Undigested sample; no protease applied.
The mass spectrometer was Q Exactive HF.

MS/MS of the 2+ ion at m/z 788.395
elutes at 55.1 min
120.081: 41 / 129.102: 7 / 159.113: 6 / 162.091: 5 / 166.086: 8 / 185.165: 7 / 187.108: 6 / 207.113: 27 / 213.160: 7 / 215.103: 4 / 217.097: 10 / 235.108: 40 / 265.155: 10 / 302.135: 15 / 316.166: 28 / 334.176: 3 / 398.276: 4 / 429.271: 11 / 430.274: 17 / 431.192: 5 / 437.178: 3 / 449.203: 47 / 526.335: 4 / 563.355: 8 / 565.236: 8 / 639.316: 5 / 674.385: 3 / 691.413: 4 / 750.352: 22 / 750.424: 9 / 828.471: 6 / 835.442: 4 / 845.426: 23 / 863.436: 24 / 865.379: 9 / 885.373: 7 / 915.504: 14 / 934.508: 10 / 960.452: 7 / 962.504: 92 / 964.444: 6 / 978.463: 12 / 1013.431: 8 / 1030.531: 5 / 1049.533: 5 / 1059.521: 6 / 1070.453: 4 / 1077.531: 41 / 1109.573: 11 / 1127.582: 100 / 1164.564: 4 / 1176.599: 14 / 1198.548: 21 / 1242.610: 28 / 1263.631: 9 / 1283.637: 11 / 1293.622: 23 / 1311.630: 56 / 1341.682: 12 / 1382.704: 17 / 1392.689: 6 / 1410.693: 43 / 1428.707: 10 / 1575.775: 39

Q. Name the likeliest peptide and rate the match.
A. FSVDPDSHQGKLVF
How sure: 99%

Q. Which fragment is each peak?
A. 120.081 imm F | 159.113 int(SV-CO) | 166.086 y1+ | 185.165 int(LV-CO) | 187.108 int(SV) | 207.113 a2+ | 213.160 int(LV) | 215.103 int(VD) | 217.097 b2-H2O+ | 235.108 b2+ | 265.155 y2+ | 302.135 int(SVD) | 316.166 b3-H2O+ | 334.176 b3+ | 398.276 int(GKLV) | 431.192 b4-H2O+ | 437.178 int(PDSH) | 449.203 b4+ | 563.355 y5+ | 565.236 int(PDSHQ) | 674.385 y6-NH3+ | 691.413 y6+ | 828.471 y7+ | 885.373 b8+ | 915.504 y8+ | 1013.431 b9+ | 1030.531 y9+ | 1070.453 b10+ | 1109.573 y10-H2O+ | 1127.582 y10+ | 1198.548 b11+ | 1242.610 y11+ | 1283.637 a12+ | 1293.622 b12-H2O+ | 1311.630 b12+ | 1341.682 y12+ | 1382.704 a13+ | 1392.689 b13-H2O+ | 1410.693 b13+ | 1428.707 y13+ | 1575.775 prec+

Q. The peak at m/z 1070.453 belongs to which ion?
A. The peak at m/z 1070.453 is assigned to b10+, which represents the first 10 residues (FSVDPDSHQG), charge 1+.

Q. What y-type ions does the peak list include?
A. y1, y2, y5, y6, y7, y8, y9, y10, y11, y12 and y13.